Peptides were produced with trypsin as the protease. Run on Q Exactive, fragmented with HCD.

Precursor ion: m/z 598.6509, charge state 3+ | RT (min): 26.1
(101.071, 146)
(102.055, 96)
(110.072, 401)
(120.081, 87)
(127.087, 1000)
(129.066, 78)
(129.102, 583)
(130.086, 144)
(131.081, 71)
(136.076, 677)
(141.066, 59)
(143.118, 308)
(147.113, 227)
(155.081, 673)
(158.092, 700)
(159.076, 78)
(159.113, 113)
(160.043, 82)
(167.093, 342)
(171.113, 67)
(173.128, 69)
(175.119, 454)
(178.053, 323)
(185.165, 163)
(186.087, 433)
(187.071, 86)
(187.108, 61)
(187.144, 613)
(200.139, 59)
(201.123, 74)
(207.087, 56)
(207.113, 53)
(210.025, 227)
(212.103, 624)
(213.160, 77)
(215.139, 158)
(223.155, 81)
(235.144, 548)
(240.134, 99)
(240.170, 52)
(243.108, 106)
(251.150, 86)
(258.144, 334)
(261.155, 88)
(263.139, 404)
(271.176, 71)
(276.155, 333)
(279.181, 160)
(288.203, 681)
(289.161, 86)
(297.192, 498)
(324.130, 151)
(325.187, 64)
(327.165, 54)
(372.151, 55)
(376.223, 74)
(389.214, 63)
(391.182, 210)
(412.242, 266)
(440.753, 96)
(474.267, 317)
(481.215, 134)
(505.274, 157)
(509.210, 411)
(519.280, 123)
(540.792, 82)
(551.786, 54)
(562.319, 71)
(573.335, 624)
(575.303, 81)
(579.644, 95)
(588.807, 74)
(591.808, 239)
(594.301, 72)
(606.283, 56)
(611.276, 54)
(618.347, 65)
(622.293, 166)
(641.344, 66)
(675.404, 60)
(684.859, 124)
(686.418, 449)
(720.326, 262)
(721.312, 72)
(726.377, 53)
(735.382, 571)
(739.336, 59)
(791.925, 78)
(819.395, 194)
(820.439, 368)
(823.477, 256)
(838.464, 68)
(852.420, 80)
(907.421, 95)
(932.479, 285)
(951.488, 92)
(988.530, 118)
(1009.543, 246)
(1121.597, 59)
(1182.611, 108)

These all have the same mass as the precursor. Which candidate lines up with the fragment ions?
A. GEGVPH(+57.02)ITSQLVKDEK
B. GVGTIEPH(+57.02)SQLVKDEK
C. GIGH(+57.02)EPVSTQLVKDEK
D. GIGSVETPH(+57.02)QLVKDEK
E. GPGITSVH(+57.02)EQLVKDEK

E, i.e. GPGITSVH(+57.02)EQLVKDEK. Matches (b and y ions) = 7 for A, 6 for B, 7 for C, 7 for D and 17 for E.

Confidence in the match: 0.90
Peak identities:
m/z 147.113: y_1
m/z 276.155: y_2
m/z 391.182: y_3
m/z 519.280: y_4
m/z 618.347: y_5
m/z 988.530: y_8
m/z 1182.611: y_9
m/z 591.808: y_9++
m/z 641.344: y_10++
m/z 684.859: y_11++
m/z 735.382: y_12++
m/z 791.925: y_13++
m/z 820.439: y_14++
m/z 579.644: y_15+++
m/z 155.081: b_2
m/z 212.103: b_3
m/z 325.187: b_4
m/z 588.807: b_11++
m/z 129.102: y_1-H2O
m/z 130.086: y_1-NH3
m/z 258.144: y_2-H2O
m/z 726.377: y_12-H2O++
m/z 127.087: a_2
m/z 297.192: a_4
m/z 101.071: Imm-Q
m/z 102.055: Imm-E
m/z 110.072: Imm-H